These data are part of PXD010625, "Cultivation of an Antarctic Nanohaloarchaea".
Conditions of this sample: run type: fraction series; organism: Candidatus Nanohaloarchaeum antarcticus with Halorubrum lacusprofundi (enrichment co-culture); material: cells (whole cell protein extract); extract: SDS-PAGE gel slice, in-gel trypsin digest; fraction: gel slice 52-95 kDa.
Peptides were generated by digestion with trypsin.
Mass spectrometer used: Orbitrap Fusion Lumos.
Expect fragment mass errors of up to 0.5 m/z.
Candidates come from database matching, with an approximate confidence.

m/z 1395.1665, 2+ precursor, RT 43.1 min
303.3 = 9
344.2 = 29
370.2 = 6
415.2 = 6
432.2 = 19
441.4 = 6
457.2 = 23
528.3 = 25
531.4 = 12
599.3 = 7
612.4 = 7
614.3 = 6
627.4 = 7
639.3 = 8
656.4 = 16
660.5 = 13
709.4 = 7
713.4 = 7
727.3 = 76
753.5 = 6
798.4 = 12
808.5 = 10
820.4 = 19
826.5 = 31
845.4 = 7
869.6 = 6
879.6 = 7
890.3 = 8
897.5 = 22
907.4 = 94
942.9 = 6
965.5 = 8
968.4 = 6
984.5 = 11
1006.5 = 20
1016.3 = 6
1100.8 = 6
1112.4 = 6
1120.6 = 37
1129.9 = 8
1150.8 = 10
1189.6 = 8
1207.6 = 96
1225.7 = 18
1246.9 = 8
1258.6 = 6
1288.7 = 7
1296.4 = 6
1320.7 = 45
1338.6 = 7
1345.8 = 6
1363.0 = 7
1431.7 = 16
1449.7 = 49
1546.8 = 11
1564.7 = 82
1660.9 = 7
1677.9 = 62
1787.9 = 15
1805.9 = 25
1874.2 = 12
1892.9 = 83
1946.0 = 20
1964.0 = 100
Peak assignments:
- 303.3: y2
- 432.2: y3
- 531.4: y4
- 660.5: y5
- 820.4: y6
- 907.4: y7
- 1006.5: y8
- 1120.6: y9
- 1207.6: y10
- 1320.7: y11
- 1449.7: y12
- 1564.7: y13
- 1677.9: y14
- 1805.9: y15
- 1892.9: y16
- 1964.0: y17
- 344.2: b3
- 457.2: b4
- 528.3: b5
- 656.4: b6
- 727.3: b7
- 826.5: b8
- 897.5: b9
- 984.5: b10
- 1225.7: b12
- 415.2: y3-NH3
- 890.3: y7-NH3
- 1189.6: y10-H2O
- 1431.7: y12-H2O
- 1546.8: y13-H2O
- 1660.9: y14-NH3
- 1787.9: y15-H2O
- 1946.0: y17-H2O
- 639.3: b6-NH3
- 709.4: b7-H2O
- 808.5: b8-H2O
- 879.6: b9-H2O
- 798.4: a8
- 869.6: a9
Leading candidate: DVEIAQAVASQIDELSNVSC(+57.02)EVEQR
Probability correct: 99%
Other possibilities: -
Chemical formula: C114H189N33O46S
Error: -0.0 ppm
Bond coverage: 21 of 24
Order taken from the database: D1-E3, Q24-R25